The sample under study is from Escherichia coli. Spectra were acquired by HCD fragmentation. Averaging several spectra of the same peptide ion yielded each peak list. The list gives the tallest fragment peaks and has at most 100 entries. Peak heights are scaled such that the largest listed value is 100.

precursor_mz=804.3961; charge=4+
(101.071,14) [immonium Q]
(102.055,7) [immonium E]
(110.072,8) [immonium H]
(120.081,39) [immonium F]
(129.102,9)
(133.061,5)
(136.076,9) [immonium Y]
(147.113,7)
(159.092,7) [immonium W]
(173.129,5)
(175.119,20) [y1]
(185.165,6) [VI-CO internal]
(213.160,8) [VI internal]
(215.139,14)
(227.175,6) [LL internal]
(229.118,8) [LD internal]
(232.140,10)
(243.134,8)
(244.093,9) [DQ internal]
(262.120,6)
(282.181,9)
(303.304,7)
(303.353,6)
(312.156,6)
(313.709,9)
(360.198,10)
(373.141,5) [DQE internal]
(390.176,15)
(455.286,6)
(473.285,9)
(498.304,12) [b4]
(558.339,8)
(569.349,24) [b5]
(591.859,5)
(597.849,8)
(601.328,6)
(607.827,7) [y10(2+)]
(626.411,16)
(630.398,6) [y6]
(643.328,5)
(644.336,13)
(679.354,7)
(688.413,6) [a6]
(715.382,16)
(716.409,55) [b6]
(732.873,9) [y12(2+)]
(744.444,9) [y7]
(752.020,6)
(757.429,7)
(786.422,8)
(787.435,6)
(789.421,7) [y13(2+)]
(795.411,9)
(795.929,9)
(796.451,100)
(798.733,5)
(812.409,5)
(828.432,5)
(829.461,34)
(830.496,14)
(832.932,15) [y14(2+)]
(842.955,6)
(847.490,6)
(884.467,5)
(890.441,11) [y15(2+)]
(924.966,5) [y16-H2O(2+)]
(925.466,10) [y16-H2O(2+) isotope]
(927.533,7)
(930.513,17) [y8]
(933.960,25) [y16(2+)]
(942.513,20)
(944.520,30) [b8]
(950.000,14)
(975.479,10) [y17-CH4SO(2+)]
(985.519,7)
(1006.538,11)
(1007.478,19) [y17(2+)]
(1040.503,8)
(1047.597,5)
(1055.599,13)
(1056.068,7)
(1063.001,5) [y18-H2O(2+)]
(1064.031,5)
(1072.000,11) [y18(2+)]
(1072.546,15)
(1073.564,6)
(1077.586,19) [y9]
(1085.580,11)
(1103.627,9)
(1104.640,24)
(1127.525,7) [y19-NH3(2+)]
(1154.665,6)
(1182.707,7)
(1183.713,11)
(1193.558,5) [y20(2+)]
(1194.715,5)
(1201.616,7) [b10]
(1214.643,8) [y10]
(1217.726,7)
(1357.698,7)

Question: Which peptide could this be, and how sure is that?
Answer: {"DRLLAFLDQEM[Oxidation]SDSLSYHFWNSGVVIR": "99%"}

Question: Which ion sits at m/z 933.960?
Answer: The m/z 933.960 peak is y16(2+), meaning the last 16 residues (SDSLSYHFWNSGVVIR), charge 2+.

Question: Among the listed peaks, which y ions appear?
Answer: y1, y6, y7, y8, y9, y10, y12, y13, y14, y15, y16, y17, y18 and y20.

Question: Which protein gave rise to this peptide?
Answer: Soluble pyridine nucleotide transhydrogenase (sthA, P27306), residues 209 to 235.